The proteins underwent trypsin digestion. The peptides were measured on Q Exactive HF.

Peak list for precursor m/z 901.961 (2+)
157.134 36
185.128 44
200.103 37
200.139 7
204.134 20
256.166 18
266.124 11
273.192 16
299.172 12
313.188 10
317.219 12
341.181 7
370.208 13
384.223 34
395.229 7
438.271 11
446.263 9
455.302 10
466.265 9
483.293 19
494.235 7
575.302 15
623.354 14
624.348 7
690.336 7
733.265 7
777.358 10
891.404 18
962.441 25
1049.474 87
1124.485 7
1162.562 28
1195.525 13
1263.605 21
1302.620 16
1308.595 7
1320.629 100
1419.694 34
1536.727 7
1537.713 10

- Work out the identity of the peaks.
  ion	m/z
a_2	157.13
b_2	185.13
AQ internal	200.10
y_2	204.13
b_3	256.17
AQV internal	299.17
IAQ internal	313.19
y_3	317.22
b_4	384.22
y_4	446.26
b_5-NH3	466.27
b_5	483.29
y_5	575.30
b_7-H2O	623.35
y_6	690.34
y_7	777.36
y_8	891.40
y_9	962.44
y_10	1049.47
y_11	1162.56
y_12	1263.61
y_13-H2O	1302.62
y_13	1320.63
y_14	1419.69

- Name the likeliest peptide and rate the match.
  1. AIAQVGTISANSDEEIGK (0.99)

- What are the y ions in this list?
  y2, y3, y4, y5, y6, y7, y8, y9, y10, y11, y12, y13 and y14.

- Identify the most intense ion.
  m/z 1320.629, ion y_13, the last 13 residues (GTISANSDEEIGK), charge 1+.

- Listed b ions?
  b2, b3, b4 and b5.

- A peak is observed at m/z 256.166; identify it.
  m/z 256.166 is due to b_3, that is, the first 3 residues (AIA), charge 1+.